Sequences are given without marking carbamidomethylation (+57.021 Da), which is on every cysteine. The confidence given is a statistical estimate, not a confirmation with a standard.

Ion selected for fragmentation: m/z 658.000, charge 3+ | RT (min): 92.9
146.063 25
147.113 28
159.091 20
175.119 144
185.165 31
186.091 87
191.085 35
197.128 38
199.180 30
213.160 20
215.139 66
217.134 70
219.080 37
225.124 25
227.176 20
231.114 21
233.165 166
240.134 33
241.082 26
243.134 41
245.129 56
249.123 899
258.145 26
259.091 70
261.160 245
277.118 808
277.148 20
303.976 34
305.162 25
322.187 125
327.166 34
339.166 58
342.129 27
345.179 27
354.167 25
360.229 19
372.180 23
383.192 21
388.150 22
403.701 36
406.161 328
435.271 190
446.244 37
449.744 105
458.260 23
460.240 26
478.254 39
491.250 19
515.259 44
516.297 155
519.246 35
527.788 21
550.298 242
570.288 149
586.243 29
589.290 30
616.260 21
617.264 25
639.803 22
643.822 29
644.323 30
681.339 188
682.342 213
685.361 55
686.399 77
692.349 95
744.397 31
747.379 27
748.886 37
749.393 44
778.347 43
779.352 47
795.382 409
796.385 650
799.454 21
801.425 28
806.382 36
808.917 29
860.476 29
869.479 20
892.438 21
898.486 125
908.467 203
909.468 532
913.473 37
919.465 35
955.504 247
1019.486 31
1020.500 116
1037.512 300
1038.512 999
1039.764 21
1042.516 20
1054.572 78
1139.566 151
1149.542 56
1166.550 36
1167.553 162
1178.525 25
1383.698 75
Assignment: MSGSLLPFPEDLGISSHGK
Confidence: firm, 99%
Also possible: nothing close
Matched intensity: 17%; Protein match: Deoxynucleoside triphosphate triphosphohydrolase SAMHD1 (SAMHD1, Q0VCA5); Protein's organism: Bos taurus; Neutral mass: 1970.978 Da; Residues whose order the peaks leave open: M1-S2, G3-L5, D11-L12, G13-I14, S15-G18
Interpreted peaks: 249.123 y5-H2O++, 1139.566 y11+, 570.288 y11++, 692.349 y13++, 1383.698 y13+, 685.361 y7+, 515.259 y5+, 749.393 y14++ 13C, 913.473 y9+, 219.080 b2+, 748.886 y14++, 191.085 a2+, 644.323 y12++ 13C, 643.822 y12++, 147.113 y1+, 1042.516 y10+
Likely also present: FEELNMDLFR [z=2] - 175.119 y1+, 277.118 b2+, 322.187 y2+, 406.161 b3+, 435.271 y3+, 519.246 b4+, 550.298 y4+, 681.339 y5+, 795.382 y6+, 908.467 y7+, 1037.512 y8+, 1166.550 y9+

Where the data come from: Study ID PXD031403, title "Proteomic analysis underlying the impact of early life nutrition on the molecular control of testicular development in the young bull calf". The sample was taken from Bos taurus. Conditions of this sample: material: testes parenchyma. Proteolysis was carried out with trypsin. MS instrument: Q Exactive | fragmentation: HCD.